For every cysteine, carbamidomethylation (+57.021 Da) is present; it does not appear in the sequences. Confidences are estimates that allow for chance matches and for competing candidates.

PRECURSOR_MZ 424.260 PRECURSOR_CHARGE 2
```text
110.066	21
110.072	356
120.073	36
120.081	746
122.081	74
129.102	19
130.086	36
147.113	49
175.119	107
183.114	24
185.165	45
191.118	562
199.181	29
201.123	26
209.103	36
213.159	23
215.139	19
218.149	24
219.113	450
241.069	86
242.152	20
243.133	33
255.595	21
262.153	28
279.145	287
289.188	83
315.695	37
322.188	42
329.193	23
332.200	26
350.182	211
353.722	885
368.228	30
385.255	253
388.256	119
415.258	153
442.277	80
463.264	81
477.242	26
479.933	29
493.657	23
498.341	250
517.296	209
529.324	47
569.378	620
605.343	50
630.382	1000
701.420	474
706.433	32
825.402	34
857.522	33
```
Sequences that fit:
#1 [+42.0106]-VHAIPLR, 98%
Mods: acetylation on the N-terminus
Monoisotopic mass: 846.5076 Da
Explained intensity: 42%
Backbone bonds with an ion: 5 of 6
Precursor neutral mass: 846.505 Da
What each peak is: 110.072 = H immonium | 175.119 = y1 | 209.103 = internal HA | 279.145 = b2 | 322.188 = a3 | 350.182 = b3 | 353.722 = y6(2+) | 368.228 = y3-17 | 385.255 = y3 | 415.258 = parent-18(2+) | 463.264 = b4 | 498.341 = y4 | 569.378 = y5 | 706.433 = y6

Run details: Sample from Homo sapiens. For digestion, trypsin was used. How were the ions fragmented? By HCD.